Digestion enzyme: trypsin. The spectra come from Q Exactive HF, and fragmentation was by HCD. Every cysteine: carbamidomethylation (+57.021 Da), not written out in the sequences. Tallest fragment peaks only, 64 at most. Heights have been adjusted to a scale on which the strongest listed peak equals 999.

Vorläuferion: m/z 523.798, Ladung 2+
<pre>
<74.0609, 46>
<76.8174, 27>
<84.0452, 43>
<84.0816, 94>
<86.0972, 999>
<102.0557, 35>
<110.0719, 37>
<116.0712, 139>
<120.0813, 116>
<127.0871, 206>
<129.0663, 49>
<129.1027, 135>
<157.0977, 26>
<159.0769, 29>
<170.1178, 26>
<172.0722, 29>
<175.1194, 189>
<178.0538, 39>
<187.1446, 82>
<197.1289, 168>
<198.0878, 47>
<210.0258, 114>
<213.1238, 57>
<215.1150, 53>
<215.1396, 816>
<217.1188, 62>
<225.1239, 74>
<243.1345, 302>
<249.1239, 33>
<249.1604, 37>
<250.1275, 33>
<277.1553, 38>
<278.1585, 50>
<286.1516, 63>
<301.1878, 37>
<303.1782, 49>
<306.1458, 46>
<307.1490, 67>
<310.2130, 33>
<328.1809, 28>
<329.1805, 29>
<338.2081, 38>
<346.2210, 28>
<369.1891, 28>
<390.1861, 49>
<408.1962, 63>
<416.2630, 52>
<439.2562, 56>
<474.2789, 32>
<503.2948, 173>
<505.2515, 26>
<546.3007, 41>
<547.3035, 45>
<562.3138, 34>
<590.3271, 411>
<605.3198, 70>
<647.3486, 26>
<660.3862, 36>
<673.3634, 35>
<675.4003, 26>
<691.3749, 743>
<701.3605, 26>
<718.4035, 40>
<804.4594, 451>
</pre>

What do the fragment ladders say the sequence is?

The neutral mass calculated from the precursor m/z 523.798 and charge 2+ is 1045.581 Da.

y series, read from the C-terminus, beginning at water plus a proton (19.018):
y1 175.1194: +156.1016 = R
y2 303.1782: +128.0588 = Q
y3 416.2630: +113.0848 = L/I
y4 503.2948: +87.0318 = S
y5 590.3271: +87.0323 = S
y6 691.3749: +101.0478 = T
y7 804.4594: +113.0845 = L/I
Delta mass, final y ion to intact peptide (MH+): 242.13 = tentatively E + L/I, or K + N, order unknown

What the steps support is [gap 242.13]LTSSLQR; they leave the rest open. L = Leu or Ile.

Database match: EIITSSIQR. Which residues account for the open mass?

EI weighs 242.127, for the gap of 242.13.
Calculated mass 1045.577 Da; observed 1045.581 Da.

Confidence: 99%
Marked peaks:
| m/z | ion |
|---|---|
| 86.0972 | imm. L/I |
| 215.1396 | a2 |
| 691.3749 | y6 |
| 804.4594 | y7 |
| 590.3271 | y5 |
| 243.1345 | b2 |
| 175.1194 | y1 |
| 503.2948 | y4 |
| 225.1239 | b2-H2O |
| 286.1516 | y2-NH3 |
| 439.2562 | b4-H2O |
| 416.2630 | y3 |
| 303.1782 | y2 |
| 74.0609 | imm. T |
| 84.0452 | imm. E-H2O |
| 338.2081 | b3-H2O |
| 102.0557 | a1 |
| 673.3634 | y6-H2O |
| 329.1805 | int SIQ |